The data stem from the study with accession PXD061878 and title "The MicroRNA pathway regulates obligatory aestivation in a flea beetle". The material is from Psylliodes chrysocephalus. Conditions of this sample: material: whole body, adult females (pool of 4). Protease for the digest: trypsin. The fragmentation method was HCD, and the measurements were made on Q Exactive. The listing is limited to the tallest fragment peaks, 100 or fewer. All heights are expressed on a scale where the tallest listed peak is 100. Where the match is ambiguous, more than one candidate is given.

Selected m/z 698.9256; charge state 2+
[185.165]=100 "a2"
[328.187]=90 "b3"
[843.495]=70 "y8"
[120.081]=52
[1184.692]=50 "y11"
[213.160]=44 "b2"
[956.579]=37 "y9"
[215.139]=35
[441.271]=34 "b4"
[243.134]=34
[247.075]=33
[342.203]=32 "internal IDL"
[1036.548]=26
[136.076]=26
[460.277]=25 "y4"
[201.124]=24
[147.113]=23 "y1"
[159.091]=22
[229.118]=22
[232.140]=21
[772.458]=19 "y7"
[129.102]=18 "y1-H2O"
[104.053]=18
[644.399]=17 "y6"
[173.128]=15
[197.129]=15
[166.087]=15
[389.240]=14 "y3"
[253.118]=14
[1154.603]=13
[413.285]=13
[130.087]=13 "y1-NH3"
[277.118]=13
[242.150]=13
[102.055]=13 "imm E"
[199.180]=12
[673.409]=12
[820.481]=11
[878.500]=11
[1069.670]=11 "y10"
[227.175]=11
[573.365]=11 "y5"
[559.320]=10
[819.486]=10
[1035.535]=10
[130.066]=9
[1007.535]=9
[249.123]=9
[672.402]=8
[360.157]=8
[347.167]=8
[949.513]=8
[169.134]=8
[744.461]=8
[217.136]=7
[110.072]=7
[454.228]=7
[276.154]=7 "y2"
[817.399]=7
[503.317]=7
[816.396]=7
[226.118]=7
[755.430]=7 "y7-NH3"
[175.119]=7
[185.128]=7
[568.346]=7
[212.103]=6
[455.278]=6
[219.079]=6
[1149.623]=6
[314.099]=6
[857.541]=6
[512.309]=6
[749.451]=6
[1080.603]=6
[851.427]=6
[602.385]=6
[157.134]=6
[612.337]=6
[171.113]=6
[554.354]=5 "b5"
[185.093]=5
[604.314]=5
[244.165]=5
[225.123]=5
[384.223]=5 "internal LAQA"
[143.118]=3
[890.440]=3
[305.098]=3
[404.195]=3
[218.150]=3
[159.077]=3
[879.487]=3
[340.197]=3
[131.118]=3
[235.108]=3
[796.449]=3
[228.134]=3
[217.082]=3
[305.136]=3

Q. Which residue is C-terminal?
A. K = lysine.

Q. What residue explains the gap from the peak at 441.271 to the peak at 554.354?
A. The residue mass of leucine or isoleucine (L/I) is 113.084, which matches the gap of 113.083.

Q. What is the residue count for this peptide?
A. Peptide length = 13 residues.

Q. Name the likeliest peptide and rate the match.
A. VIDLLAQALALEK, 99%

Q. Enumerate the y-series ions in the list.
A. y1, y2, y3, y4, y5, y6, y7, y8, y9, y10 and y11.

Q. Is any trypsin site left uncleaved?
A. No missed sites.

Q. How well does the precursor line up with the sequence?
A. The calculated m/z equals 698.9241; accordingly, the error equals +2.1 ppm.